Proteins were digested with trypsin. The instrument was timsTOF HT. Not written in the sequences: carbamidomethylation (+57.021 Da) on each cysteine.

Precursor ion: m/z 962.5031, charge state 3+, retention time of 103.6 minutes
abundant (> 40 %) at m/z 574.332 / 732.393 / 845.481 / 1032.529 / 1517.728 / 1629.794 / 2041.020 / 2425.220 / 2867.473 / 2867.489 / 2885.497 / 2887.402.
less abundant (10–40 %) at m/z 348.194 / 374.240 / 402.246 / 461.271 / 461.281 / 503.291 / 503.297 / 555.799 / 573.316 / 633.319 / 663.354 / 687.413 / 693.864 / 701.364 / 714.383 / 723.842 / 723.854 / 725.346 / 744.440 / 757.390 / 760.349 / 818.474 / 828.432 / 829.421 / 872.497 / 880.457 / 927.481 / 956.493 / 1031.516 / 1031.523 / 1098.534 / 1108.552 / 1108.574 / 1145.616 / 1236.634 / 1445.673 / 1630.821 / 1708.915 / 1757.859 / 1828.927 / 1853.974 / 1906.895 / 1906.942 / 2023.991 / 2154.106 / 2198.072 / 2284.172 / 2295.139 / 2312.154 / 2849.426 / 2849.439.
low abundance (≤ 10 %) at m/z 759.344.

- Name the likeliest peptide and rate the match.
    FSLIN(deam)GVLPDANLEQQLCQGIATLNR, 95%

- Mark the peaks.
  348.194	b3+
402.246	y3+
461.271	b4+
503.291	y4+
573.316	y10++
574.332	y5+
633.319	b6+
687.413	y6+
701.364	y12++
714.383	b7-H2O+
732.393	b7+
744.440	y7+
757.390	y13-NH3++
845.481	b8+
872.497	y8+
956.493	precursor-H2O+++
1032.529	y9+
1145.616	y10+
1828.927	y16+
1853.974	b17+
2023.991	y18-NH3+
2041.020	y18+
2154.106	y19+
2284.172	a21+
2295.139	b21-NH3+
2312.154	b21+
2425.220	y22+
2885.497	precursor+

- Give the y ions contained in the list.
  y3, y4, y5, y6, y7, y8, y9, y10, y12, y16, y18, y19 and y22.